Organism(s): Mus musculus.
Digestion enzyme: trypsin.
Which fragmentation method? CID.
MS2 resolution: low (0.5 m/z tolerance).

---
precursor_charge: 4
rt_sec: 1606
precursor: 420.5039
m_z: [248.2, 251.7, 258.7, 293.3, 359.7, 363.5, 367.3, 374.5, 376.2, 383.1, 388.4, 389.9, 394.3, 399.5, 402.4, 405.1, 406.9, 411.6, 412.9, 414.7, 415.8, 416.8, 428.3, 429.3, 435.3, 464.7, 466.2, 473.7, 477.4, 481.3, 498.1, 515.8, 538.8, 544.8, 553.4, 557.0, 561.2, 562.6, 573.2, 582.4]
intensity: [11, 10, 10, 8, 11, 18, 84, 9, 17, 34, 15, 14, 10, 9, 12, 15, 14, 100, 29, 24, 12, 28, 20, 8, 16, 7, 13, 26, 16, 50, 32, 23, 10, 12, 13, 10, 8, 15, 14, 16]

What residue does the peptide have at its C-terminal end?
K, lysine.

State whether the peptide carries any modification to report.
Yes. To be listed: a TMT 6/10/11-plex tag on the N-terminus, a TMT 6/10/11-plex tag on K8 and a TMT 6/10/11-plex tag on K9.

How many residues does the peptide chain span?
Number of residues: 9.

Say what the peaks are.
m/z 376.2: y1 +K(+229.16)
m/z 367.3: y2++ +K(+229.16)
m/z 481.3: y4++ +DI
m/z 538.8: y5++ +D
m/z 582.4: y6++ +S
m/z 473.7: b7++
m/z 464.7: b7-H2O++
m/z 359.7: b5++ or y5+++

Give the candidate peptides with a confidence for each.
(+229.16)-NATSDDIK(+229.16)K(+229.16), confident

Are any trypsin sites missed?
Missed sites: 1, after K8.

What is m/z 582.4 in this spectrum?
m/z 582.4 = y6++; the last 6 residues (SDDIKK), charge 2+.

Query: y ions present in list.
y1, y2, y4, y5 and y6.